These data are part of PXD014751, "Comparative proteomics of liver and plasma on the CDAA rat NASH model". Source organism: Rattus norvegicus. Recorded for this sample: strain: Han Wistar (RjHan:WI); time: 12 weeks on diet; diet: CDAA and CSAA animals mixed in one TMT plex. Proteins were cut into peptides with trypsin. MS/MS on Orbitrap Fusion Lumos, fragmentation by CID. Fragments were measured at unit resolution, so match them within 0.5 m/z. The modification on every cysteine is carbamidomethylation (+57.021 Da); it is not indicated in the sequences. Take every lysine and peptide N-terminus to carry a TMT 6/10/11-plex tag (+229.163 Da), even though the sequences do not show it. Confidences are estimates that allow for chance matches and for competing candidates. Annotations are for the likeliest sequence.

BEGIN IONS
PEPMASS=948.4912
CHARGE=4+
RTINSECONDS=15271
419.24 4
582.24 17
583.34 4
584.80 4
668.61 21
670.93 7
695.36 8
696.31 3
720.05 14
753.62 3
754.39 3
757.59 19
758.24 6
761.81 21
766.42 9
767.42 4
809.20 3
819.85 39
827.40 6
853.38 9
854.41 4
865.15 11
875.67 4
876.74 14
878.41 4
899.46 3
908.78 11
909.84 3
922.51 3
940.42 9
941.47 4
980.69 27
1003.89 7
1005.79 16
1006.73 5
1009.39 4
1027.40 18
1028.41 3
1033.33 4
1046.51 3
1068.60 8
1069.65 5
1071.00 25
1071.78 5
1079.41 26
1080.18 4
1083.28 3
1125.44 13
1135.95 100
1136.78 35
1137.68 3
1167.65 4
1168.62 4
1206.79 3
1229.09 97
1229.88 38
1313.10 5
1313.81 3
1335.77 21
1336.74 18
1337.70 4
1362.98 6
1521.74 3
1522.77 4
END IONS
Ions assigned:
419.24: y(3)
582.24: y(4)
583.34: y(4) iso1
668.61: y(12)(2+)
695.36: y(5)
696.31: y(5) iso1
753.62: b(9)(2+)
766.42: y(6)
767.42: y(6) iso1
853.38: y(7)
854.41: y(7) iso1
876.74: b(11)(2+)
922.51: y(8)-H2O
940.42: y(8)
941.47: y(8) iso1
1005.79: b(13)(2+)
1068.60: y(9)
1069.65: y(9) iso1
1079.41: b(14)(2+)
1135.95: b(15)(2+)
1167.65: y(10)
1168.62: y(10) iso1
1229.09: b(16)(2+)
1335.77: y(12)
1336.74: y(12) iso1
1521.74: y(13)
Best candidate: VFIEDVSKEFVEEFIWPAVQSSALYEDR
Confidence in the match: 99%
Modified residues: only the fixed ones
Error: -5.0 ppm
Share of listed intensity explained: 53%
Protein match: Argininosuccinate synthase (Ass1, P09034)
Location: 59-86
Taxon: Rattus norvegicus
Order taken from the database: V1-E9, F10-V11, P17-A18, E26-R28